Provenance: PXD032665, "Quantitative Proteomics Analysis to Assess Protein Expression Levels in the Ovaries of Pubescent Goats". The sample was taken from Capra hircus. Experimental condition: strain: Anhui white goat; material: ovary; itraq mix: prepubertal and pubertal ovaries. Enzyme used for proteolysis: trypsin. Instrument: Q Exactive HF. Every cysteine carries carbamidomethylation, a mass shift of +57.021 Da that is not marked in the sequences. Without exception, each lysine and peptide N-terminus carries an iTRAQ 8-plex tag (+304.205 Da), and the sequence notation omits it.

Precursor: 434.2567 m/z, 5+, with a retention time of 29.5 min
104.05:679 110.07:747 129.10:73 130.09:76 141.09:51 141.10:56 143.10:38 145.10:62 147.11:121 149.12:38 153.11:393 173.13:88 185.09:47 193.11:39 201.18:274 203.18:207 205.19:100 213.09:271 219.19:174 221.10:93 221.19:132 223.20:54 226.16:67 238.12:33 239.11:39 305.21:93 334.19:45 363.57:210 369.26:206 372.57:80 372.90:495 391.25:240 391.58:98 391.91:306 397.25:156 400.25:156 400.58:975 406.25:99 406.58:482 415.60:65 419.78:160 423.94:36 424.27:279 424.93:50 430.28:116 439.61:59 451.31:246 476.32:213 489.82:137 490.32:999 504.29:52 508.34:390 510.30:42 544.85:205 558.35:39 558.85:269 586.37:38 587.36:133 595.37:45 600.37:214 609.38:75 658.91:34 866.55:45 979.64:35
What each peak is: 451.31 = y1 +K | 226.16 = y1(2+) | 508.34 = y2 +G | 369.26 = b1(2+) +K | 866.55 = b2 +E | 979.64 = b3 +I | 490.32 = b3(2+) | 558.85 = b4(2+) +H | 372.90 = b4(3+) | 609.38 = b5(2+) +T | 406.58 = b5(3+) | 658.91 = b6(2+) +V | 439.61 = b6(3+) | 510.30 = b8(3+) +PD | 600.37 = b5-H2O(2+) | 185.09 = int(PD-CO) | 213.09 = int(PD) | 104.05 = M immonium | 110.07 = H immonium | 305.21 = intact tag
Peptide call: KEIHTVPDMGK, firm
Modifications: only the fixed ones
Formula: C75[13C]21H163N24[15N]3O26S
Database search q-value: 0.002
Precursor neutral mass: 2166.247 Da